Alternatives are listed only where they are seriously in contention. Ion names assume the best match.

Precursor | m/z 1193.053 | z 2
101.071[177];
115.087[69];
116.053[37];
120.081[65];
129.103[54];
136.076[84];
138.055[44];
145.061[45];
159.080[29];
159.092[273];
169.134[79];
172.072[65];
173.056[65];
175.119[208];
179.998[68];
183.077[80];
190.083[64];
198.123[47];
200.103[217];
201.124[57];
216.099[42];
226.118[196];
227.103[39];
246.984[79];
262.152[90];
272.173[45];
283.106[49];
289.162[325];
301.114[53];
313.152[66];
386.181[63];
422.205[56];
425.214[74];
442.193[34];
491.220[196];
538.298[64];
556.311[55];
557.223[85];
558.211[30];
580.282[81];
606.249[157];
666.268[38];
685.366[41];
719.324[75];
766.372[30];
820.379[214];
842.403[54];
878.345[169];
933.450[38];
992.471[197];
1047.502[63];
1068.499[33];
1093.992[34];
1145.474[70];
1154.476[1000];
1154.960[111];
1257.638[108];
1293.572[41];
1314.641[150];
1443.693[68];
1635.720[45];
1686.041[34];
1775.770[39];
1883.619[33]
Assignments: 101.071 (immonium Q) | 159.092 (immonium W) | 175.119 (y1) | 183.077 (b2-NH3) | 200.103 (b2) | 289.162 (y3) | 313.152 (internal PQS) | 386.181 (b3) | 442.193 (internal PQSE) | 491.220 (y5) | 557.223 (internal PQSED) | 606.249 (y6) | 719.324 (y7) | 820.379 (y8) | 933.450 (y9) | 1047.502 (y10) | 1257.638 (y12) | 1314.641 (y13) | 1443.693 (y14)
Assignment: AQWPQSEDEGPLNLTLDSDGGR
Confidence in the match: confident
PTMs: none; Molecular formula: C100H153N29O39; Monoisotopic mass: 2384.0880 Da; Intensity explained: 41%; Bond coverage: 13 of 21; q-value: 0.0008; Protein: Isoform 3 of Protein Wiz (WIZ, O95785-3); Position in protein: 201-222

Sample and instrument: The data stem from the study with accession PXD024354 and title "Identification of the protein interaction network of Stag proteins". Material from Homo sapiens was analysed. Proteins were proteolysed with trypsin. Instrument | Q Exactive. Note that fragments of known charge are reported as if singly charged.